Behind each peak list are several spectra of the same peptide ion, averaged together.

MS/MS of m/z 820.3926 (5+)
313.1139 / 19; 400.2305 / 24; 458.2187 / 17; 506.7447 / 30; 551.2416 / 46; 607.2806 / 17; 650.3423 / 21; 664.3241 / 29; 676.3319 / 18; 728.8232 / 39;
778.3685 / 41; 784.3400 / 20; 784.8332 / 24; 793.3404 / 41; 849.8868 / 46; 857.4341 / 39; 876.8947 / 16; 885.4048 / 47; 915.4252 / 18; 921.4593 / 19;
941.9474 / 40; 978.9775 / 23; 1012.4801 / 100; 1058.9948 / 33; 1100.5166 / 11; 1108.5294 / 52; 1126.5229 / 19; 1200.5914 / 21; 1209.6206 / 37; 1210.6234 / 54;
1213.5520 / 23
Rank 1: KRN[Deamidated]GTTVQQWVSQAGAQDC[Carbamidomethyl]VLALENESNPHNLGGMMR 0.99
Elemental formula: C169H273N55O58S3 | Protein: Uncharacterized tRNA/rRNA methyltransferase YfiF (yfiF, P0AGJ5) | Species: Escherichia coli | Order taken from the database: K1-N3, G4-V11, S12-A16, N25-E26, G33-R37
Fragment assignments:
313.1139 / 19 "?"; 400.2305 / 24 "b3"; 458.2187 / 17 "y8(2+)"; 506.7447 / 30 "y9(2+)"; 551.2416 / 46 "y5"; 607.2806 / 17 "y11(2+)"; 650.3423 / 21 "b11(2+)"; 664.3241 / 29 "y6"; 676.3319 / 18 "?"; 728.8232 / 39 "y13(2+)";
778.3685 / 41 "y7"; 784.3400 / 20 "y14-H2O(2+)"; 784.8332 / 24 "y14-NH3(2+)"; 793.3404 / 41 "y14(2+)"; 849.8868 / 46 "y15(2+)"; 857.4341 / 39 "b16(2+)"; 876.8947 / 16 "y16-NH3(2+)"; 885.4048 / 47 "y16(2+)"; 915.4252 / 18 "y8"; 921.4593 / 19 "b17(2+)";
941.9474 / 40 "y17(2+)"; 978.9775 / 23 "b18(2+)"; 1012.4801 / 100 "y9"; 1058.9948 / 33 "b19(2+)"; 1100.5166 / 11 "?"; 1108.5294 / 52 "b20(2+)"; 1126.5229 / 19 "y10"; 1200.5914 / 21 "?"; 1209.6206 / 37 "?"; 1210.6234 / 54 "?";
1213.5520 / 23 "y11"

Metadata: Sample organism: Escherichia coli. The experiment used HCD for fragmentation.